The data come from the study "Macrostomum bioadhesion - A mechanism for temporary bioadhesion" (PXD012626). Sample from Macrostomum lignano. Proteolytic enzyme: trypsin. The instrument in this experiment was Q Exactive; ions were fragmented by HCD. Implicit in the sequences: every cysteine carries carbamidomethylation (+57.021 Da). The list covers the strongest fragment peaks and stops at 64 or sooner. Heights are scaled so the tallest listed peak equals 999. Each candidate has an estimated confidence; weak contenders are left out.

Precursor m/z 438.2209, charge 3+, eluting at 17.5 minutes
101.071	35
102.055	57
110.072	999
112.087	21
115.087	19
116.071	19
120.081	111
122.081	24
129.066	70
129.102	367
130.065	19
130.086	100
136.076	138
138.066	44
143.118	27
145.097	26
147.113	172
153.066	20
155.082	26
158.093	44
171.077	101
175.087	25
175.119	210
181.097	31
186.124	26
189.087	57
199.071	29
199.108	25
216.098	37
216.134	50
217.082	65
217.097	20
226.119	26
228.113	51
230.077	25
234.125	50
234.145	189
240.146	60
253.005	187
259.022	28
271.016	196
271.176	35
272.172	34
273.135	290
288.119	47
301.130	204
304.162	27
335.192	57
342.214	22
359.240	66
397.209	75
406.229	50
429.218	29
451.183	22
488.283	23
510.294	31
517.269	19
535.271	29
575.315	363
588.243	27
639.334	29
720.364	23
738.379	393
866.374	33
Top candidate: TDNTNKEIYSK
How sure: 0.90
Alternative assignments: none close
Formula: C55H89N15O22
Precursor error: +7.8 ppm
Bond coverage: 6 of 10
Order taken from the database: T1-D2, N3-K6
Annotation:
101.071	35 = n/a
102.055	57 = immonium E
110.072	999 = n/a
112.087	21 = n/a
115.087	19 = n/a
116.071	19 = n/a
120.081	111 = n/a
122.081	24 = n/a
129.066	70 = n/a
129.102	367 = y1-H2O
130.065	19 = n/a
130.086	100 = y1-NH3
136.076	138 = immonium Y
138.066	44 = n/a
143.118	27 = n/a
145.097	26 = n/a
147.113	172 = y1
153.066	20 = n/a
155.082	26 = n/a
158.093	44 = n/a
171.077	101 = n/a
175.087	25 = n/a
175.119	210 = n/a
181.097	31 = n/a
186.124	26 = n/a
189.087	57 = a2
199.071	29 = b2-H2O
199.108	25 = y3++
216.098	37 = n/a
216.134	50 = y2-H2O
217.082	65 = b2
217.097	20 = n/a
226.119	26 = n/a
228.113	51 = n/a
230.077	25 = n/a
234.125	50 = n/a
234.145	189 = y2
240.146	60 = n/a
253.005	187 = n/a
259.022	28 = n/a
271.016	196 = n/a
271.176	35 = n/a
272.172	34 = n/a
273.135	290 = n/a
288.119	47 = n/a
301.130	204 = n/a
304.162	27 = n/a
335.192	57 = n/a
342.214	22 = n/a
359.240	66 = n/a
397.209	75 = y3
406.229	50 = n/a
429.218	29 = n/a
451.183	22 = n/a
488.283	23 = n/a
510.294	31 = y4
517.269	19 = n/a
535.271	29 = n/a
575.315	363 = n/a
588.243	27 = n/a
639.334	29 = y5
720.364	23 = n/a
738.379	393 = n/a
866.374	33 = n/a
Probably co-isolated: NFGKDTDEATSK (3+), giving 335.192 -> y3 | 406.229 -> y4 | 535.271 -> y5 | 866.374 -> y8